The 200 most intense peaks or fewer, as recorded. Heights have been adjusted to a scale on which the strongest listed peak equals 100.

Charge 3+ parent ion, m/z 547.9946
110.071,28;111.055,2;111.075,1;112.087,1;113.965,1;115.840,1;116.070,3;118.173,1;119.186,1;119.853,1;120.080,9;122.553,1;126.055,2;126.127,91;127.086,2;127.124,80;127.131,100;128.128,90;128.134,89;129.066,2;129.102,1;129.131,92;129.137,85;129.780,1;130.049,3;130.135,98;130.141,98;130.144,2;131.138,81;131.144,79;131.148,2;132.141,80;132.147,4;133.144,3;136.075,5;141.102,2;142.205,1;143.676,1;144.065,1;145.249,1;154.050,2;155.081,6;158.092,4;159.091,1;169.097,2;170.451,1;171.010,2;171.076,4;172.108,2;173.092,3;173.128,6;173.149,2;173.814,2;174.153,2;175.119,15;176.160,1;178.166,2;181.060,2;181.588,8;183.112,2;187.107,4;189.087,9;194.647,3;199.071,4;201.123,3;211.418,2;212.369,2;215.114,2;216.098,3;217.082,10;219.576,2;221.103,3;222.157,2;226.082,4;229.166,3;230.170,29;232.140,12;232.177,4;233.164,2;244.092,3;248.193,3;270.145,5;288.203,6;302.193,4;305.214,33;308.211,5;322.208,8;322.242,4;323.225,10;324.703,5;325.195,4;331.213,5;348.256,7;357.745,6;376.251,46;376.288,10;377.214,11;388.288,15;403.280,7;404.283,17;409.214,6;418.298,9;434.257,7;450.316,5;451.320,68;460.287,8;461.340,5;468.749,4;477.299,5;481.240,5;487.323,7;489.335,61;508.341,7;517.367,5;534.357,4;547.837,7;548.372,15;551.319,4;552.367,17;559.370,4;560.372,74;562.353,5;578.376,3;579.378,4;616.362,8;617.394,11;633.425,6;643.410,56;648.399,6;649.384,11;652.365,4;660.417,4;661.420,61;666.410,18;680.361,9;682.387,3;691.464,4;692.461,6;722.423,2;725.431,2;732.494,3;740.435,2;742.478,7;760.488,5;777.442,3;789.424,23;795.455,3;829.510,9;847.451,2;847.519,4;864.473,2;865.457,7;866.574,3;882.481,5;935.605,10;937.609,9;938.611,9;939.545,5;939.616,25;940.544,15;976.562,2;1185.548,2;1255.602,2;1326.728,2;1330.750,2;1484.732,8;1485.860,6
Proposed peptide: [TMTpro]-AIATVSENTK[TMTpro] (very high, 99%)
Mods: a TMTpro tag on the N-terminus and a TMTpro tag on K10 | Error: +1.5 ppm | Intensity explained: 74% | Bond coverage: 9 of 9 | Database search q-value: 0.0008 | Taxon: Mus musculus | Neutral mass: 1640.962 Da
What each peak is:
ion	m/z
y1	451.320
y2	552.367
y3	666.410
y4	795.455
y5	882.481
b1	376.251
b2	489.335
b3	560.372
b4	661.420
b5	760.488
b6	847.519
b7	976.562
y2-H2O	534.357
y3-H2O	648.399
y3-NH3	649.384
y3-H2O++	324.703
y3-NH3++	325.195
y4-H2O	777.442
y5-H2O	864.473
y5-NH3	865.457
b4-H2O	643.410
b5-H2O	742.478
b6-H2O	829.510
a1	348.256
a2	461.340
a4	633.425
a5	732.494
int(AT-H2O)	155.081
int(VS-H2O)	169.097
int(AT)	173.092
int(TV-CO)	173.128
int(TV-H2O)	183.112
int(VS)	187.107
int(SE-CO)	189.087
int(SE-H2O)	199.071
int(TV)	201.123
int(NT)	216.098
int(SE)	217.082
int(EN-H2O)	226.082
int(EN)	244.092
tag ion	305.214
tag reporter	126.127
tag reporter	127.124
tag reporter	127.131
tag reporter	128.128
tag reporter	128.134
tag reporter	129.131
tag reporter	129.137
tag reporter	130.135
tag reporter	130.141
tag reporter	130.144
tag reporter	131.138
tag reporter	131.144
tag reporter	131.148
tag reporter	132.141
tag reporter	132.147
tag reporter	133.144

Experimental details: The sample analysed here came from Mus musculus. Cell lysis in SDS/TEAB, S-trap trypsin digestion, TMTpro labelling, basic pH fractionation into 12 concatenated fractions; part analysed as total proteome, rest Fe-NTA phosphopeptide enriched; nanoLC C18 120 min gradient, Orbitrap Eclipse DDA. The sample: material: chondrocytes; extract: total protein (unenriched); fraction: 07. Proteolysis: trypsin.